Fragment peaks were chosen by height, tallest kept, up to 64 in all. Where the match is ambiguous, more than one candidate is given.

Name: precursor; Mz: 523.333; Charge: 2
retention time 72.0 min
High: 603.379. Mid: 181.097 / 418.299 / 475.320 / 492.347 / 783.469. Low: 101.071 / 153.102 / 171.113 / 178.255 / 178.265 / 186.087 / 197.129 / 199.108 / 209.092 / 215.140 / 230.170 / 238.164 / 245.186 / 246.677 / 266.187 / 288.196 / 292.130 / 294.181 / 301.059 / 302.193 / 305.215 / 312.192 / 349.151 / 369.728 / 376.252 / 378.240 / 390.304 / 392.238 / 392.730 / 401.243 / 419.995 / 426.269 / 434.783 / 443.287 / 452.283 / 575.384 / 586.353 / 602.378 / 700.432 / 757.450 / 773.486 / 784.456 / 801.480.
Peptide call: [TMTpro]-IGQPTLL
Certainty: high, 95%
Formula: C42[13C]7H85N9[15N]2O13; Calculated mass: 1044.6504 Da; Share of listed intensity explained: 79%; Bond coverage: 5 of 6; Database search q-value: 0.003; Species: Mus musculus; Specificity: one end was not made by the enzyme; Order not fixed by the main ion series: none
Fragment annotation: immonium Q 101.071; internal PT-CO 171.113; internal PT-H2O 181.097; internal GQ 186.087; internal TL-H2O 197.129; internal PT 199.108; internal TL 215.140; y2 245.186; internal PTL-H2O 294.181; cleaved tag 305.215; internal PTL 312.192; a1 390.304; b1 418.299; y4 443.287; b2 475.320; a3 575.384; b3-NH3 586.353; b3 603.379; b4 700.432; a5 773.486; b5-H2O 783.469; b5-NH3 784.456; b5 801.480

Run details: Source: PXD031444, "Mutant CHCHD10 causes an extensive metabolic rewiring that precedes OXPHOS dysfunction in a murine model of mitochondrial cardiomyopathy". The analysed material came from Mus musculus. Sample details: material: heart. Protease for the digest: trypsin. Instrument: Orbitrap Fusion Lumos, HCD.